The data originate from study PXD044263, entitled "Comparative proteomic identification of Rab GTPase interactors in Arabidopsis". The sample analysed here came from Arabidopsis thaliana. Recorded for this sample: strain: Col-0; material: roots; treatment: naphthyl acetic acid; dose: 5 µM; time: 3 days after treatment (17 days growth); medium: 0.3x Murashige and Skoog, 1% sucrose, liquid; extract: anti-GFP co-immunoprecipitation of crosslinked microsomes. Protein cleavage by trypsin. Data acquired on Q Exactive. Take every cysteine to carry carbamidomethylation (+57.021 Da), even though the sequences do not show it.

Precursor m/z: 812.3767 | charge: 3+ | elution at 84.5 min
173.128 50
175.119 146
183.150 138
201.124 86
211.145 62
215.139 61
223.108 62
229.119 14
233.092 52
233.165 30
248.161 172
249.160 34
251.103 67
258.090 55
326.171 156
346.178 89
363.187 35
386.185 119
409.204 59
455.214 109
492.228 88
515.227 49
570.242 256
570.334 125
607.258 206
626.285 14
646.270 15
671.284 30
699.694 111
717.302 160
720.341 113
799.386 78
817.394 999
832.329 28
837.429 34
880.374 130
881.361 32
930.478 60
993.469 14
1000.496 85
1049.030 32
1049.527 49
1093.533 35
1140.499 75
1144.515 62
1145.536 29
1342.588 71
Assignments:
y2 +TK: 248.16
y3 +D: 363.19
y4 +E: 492.23
y5 +D: 607.26
y6 +L: 720.34
y7 +P: 817.39
y7^2: 409.20
y8 +I: 930.48
y9 +Y: 1093.53
b2 +YS: 251.10
b5 +LFD: 626.29
b9: 1140.50
b11 +MA: 1342.59
y7-18: 799.39
b2-18: 233.09
b3-18: 346.18
a2: 223.11
internal SL-28: 173.13
internal IP-28: 183.15
internal SL: 201.12
internal IP: 211.15
internal LD: 229.12
internal PC: 258.09
internal PLD: 326.17
internal PCK: 386.19
internal PLDE: 455.21
internal PCKE: 515.23
internal PLDED: 570.24
internal PCKEM: 646.27
internal PCKEMA: 717.30
Peptide matches:
  YSLFDPCKEMAYIPLDEDTK - firm
Formula: C109H163N23O36S2
Theoretical neutral mass: 2434.1073 Da
Matched intensity: 77%
Bond coverage: 11 of 19
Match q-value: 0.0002
Observed mass: 2434.108 Da
Residues whose order the peaks leave open: Y1-S2, L3-D5, P6-E9, M10-A11, T19-K20